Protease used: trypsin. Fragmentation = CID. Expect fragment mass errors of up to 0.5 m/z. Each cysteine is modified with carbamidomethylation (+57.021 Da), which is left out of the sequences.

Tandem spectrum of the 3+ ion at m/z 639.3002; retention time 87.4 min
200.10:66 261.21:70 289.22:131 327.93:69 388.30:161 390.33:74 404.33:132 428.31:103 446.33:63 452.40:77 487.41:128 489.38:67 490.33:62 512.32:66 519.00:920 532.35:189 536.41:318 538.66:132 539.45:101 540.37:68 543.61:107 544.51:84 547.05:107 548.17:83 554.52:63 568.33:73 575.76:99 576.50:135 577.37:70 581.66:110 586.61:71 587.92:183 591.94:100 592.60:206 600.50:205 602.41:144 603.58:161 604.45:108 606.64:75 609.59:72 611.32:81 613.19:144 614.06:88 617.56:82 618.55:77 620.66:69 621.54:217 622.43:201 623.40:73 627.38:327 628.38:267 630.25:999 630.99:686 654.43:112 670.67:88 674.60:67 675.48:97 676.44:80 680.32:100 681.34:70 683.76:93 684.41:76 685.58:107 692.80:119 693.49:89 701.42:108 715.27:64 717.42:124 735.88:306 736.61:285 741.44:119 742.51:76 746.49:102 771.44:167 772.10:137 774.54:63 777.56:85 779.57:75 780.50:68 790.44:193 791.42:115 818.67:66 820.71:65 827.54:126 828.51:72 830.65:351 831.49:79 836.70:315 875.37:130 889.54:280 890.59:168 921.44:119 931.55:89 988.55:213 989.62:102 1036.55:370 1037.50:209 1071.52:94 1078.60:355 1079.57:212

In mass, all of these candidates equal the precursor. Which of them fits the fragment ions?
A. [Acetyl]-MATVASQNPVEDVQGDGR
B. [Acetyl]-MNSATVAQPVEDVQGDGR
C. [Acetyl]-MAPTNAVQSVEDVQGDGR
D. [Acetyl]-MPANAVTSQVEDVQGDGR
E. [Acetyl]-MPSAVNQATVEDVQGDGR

B - [Acetyl]-MNSATVAQPVEDVQGDGR. Matches (b and y ions) = 11 for A, 15 for B, 9 for C, 6 for D and 8 for E.

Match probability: 99%
Fragment assignments: 404.33 -> y(4) | 532.35 -> y(5) | 630.99 -> y(6) | 746.49 -> y(7) | 875.37 -> y(8) | 1071.52 -> y(10) | 536.41 -> y(10)²⁺ | 600.50 -> y(11)²⁺ | 685.58 -> y(13)²⁺ | 735.88 -> y(14)²⁺ | 771.44 -> y(15)²⁺ | 446.33 -> b(4) | 547.05 -> b(5) | 717.42 -> b(7) | 692.80 -> b(13)²⁺ | 512.32 -> b(10)-H2O²⁺